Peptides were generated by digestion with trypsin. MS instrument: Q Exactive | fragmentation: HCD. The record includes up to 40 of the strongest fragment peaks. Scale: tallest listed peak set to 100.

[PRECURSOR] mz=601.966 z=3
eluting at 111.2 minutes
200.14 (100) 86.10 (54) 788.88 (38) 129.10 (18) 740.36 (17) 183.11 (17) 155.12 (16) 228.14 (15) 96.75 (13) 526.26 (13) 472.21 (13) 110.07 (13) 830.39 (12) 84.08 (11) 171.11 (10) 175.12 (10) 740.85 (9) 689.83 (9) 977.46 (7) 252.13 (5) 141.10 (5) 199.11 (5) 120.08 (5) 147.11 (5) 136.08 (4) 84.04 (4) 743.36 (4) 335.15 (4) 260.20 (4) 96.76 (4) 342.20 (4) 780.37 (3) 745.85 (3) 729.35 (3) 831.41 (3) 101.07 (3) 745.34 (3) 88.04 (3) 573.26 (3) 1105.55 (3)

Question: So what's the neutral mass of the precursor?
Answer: M = (m/z − 1.00728) × 3 = 1802.876 Da.

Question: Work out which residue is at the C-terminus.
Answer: R = arginine.

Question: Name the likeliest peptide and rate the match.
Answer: NIPTASDKFSGLTHC[+57.0215]R
Confidence in the match: secure

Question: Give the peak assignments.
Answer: 84.08 imm(K-NH3) | 86.10 imm(L/I) | 88.04 imm(D) | 110.07 imm(H) | 120.08 imm(F) | 171.11 internal-GL | 175.12 y(1) | 199.11 internal-PT | 200.14 a(2) | 228.14 b(2) | 335.15 y(2) | 472.21 y(3) | 526.26 y(14)+++ | 573.26 y(4) | 689.83 y(12)++ | 740.36 y(13)++ | 743.36 y(6) | 780.37 y(14)-NH3++ | 788.88 y(14)++ | 830.39 y(7) | 977.46 y(8) | 1105.55 y(9)